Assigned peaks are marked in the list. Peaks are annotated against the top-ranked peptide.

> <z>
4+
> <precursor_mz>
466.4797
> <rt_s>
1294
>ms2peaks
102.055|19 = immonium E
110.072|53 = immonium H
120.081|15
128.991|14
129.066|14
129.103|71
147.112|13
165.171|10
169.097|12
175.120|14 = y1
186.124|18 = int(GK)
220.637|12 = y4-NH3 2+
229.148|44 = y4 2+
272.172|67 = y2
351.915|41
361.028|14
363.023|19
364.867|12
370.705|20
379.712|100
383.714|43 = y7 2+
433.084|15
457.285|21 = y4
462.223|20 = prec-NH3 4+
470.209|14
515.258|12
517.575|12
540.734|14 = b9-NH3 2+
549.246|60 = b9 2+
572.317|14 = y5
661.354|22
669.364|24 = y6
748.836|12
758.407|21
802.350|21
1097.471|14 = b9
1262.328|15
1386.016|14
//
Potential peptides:
1. TGHEC(+57.02)RDIQPPDGKPR (90%)
Modified residues: carbamidomethylation on C5; Monoisotopic mass: 1861.8853 Da; Precursor mass error: +2.3 ppm; Share of listed intensity explained: 46%; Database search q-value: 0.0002; Protein: Pleckstrin homology domain-containing family B member 2 (Plekhb2, Q9QZC7); Species: Mus musculus; Order not shown by the fragments: T1-Q9, G13-K14

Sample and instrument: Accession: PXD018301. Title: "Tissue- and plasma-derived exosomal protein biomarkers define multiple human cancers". Organisms in this study: Homo sapiens and Mus musculus. Sample conditions: strain: AsPC-1 (pancreatic cancer cell line); material: exosomes from cell culture supernatant; extract: sequential ultracentrifugation, tryptic digest. Digestion: trypsin. Fragmentation was done with HCD.